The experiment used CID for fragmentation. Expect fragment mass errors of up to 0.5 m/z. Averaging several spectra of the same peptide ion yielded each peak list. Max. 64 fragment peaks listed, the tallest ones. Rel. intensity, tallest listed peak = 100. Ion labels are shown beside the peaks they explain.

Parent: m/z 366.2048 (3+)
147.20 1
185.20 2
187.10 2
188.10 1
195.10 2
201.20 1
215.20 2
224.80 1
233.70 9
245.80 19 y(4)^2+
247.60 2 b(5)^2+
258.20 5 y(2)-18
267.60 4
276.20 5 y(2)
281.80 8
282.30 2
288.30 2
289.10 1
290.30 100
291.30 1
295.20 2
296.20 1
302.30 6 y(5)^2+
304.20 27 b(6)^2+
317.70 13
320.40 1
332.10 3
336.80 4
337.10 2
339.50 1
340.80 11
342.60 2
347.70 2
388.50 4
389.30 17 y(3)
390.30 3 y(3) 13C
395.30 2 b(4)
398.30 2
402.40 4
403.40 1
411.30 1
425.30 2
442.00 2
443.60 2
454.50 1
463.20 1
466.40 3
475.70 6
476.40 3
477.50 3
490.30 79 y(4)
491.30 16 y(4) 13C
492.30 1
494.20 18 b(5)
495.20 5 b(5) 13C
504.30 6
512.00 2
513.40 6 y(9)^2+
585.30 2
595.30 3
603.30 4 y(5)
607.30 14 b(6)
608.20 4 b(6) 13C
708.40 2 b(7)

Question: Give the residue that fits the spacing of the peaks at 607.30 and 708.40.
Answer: The gap equals 101.10 and corresponds to threonine (T), which has a residue mass of 101.05.

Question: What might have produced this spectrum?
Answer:
1. AGHEVITIEK (99%)

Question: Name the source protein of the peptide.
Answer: Protein/nucleic acid deglycase 2 (yhbO, P45470), residues 28 to 37.

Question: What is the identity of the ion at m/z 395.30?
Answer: The ion observed at m/z 395.30 is b(4). It represents the first 4 residues (AGHE), charge 1+.